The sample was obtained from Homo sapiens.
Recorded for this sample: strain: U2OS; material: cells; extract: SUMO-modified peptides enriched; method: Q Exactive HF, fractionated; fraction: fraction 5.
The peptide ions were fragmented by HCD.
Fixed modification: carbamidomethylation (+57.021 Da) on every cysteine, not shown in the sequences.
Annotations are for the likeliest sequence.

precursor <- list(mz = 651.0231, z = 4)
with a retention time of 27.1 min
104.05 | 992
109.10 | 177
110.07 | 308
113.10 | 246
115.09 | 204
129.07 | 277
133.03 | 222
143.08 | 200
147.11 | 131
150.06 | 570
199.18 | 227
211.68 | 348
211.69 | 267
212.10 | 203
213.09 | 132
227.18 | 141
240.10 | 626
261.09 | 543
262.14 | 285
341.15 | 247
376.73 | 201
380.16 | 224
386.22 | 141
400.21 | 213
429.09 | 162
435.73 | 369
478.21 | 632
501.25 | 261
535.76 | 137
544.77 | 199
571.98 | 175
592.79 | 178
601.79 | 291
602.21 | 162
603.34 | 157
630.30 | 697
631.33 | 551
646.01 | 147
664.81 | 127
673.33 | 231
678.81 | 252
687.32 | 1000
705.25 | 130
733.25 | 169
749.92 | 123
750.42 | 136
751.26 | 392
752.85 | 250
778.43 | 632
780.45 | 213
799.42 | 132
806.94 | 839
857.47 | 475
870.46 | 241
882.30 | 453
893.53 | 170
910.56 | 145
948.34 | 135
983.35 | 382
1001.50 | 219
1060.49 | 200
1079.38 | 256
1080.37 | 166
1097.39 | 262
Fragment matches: 104.05: Imm-M, 110.07: Imm-H, 115.09: a2, 143.08: b2, 150.06: y1, 261.09: y2-H2O, 400.21: b8++, 435.73: b9++, 501.25: b10++, 535.76: b11-H2O++, 544.77: b11++, 592.79: b12-H2O++, 601.79: b12++, 603.34: a6, 630.30: b13++, 631.33: b6, 678.81: b14-NH3++, 687.32: b14++, 733.25: y6-H2O, 751.26: y6, 752.85: b15++, 799.42: b8, 870.46: b9, 882.30: y7, 983.35: y8, 1001.50: b10, 1079.38: y9-H2O, 1080.37: y9-NH3, 1097.39: y9
Possible peptides: {"AALTHHPAAMSNGNMNTMGHM(ox)MEM": "50%", "AALTHHPAAMSNGNMNTMGHMM(ox)EM": "45%"}
Same sequence; the site is what is uncertain.
Protein match: Cyclic AMP-responsive element-binding protein 5 (CREB5, Q02930) | Protein's organism: Homo sapiens | Precursor neutral mass: 2600.063 Da